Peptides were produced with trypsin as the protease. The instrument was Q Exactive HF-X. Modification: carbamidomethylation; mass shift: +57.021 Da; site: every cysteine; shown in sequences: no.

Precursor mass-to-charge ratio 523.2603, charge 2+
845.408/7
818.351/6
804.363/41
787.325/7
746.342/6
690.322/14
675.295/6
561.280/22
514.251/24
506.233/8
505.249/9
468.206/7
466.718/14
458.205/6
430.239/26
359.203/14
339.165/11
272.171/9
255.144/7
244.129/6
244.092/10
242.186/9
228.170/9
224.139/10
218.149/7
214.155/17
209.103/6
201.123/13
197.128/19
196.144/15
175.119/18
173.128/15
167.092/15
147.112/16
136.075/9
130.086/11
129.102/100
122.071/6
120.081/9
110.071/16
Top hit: QLNEMASPR (99%)
Elemental formula: C42H72N14O15S; Calculated monoisotopic mass: 1044.5022 Da; Mass error: +3.6 ppm; Explained intensity: 38%; Bond coverage: 7 of 8; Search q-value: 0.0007; Neutral mass: 1044.506 Da
Peak annotations: [(804.363, "y7"), (430.239, "y4"), (514.251, "prec-18^2"), (561.280, "y5"), (175.119, "y1"), (214.155, "a2"), (690.322, "y6"), (359.203, "y3"), (339.165, "b3-17"), (224.139, "b2-18"), (272.171, "y2"), (255.144, "y2-17"), (468.206, "b4-17")]